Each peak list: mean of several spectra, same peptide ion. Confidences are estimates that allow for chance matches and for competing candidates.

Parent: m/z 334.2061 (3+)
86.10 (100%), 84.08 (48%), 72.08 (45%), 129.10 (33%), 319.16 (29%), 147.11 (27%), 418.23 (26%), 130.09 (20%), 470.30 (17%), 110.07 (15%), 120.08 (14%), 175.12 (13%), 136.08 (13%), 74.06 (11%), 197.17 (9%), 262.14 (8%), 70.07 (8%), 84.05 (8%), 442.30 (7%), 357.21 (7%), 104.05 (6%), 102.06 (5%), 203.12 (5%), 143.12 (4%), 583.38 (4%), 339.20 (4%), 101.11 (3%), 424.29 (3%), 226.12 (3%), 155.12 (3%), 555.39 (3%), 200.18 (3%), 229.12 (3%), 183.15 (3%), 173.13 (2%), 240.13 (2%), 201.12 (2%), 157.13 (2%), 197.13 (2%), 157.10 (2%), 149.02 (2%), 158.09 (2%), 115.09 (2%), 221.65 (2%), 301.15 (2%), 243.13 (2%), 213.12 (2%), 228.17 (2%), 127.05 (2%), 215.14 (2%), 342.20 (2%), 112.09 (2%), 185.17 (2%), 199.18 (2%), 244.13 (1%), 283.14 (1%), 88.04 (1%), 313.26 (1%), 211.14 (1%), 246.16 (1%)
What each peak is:
mz,ion
147.11,y(1) +K
74.06,y(1)++
262.14,y(2) +D
319.16,y(3) +G
418.23,y(4) +V
228.17,b(2) +KV
357.21,b(3) +E
470.30,b(4) +I
583.38,b(5) +I
129.10,y(1)-H2O
130.09,y(1)-NH3
244.13,y(2)-H2O
301.15,y(3)-H2O
211.14,b(2)-NH3
339.20,b(3)-H2O
101.11,a(1)
200.18,a(2)
442.30,a(4)
555.39,a(5)
157.10,int. VG
201.12,int. VE-CO
215.14,int. EI-CO
229.12,int. VE
243.13,int. EI
342.20,int. VEI
72.08,imm(V)
84.05,imm(E-H2O)
84.08,imm(K-NH3)
86.10,imm(L/I)
88.04,imm(D)
102.06,imm(E)
Rank 1: KVEIIVGDK, 99%
Molecular formula: C45H81N11O14
Calculated mass: 999.5964 Da
Protein match: CDP-diacylglycerol--serine O-phosphatidyltransferase PssA (pssA, P23830)
Residues whose order the peaks leave open: K1-V2

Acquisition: The material is from Escherichia coli. The data were collected using HCD fragmentation.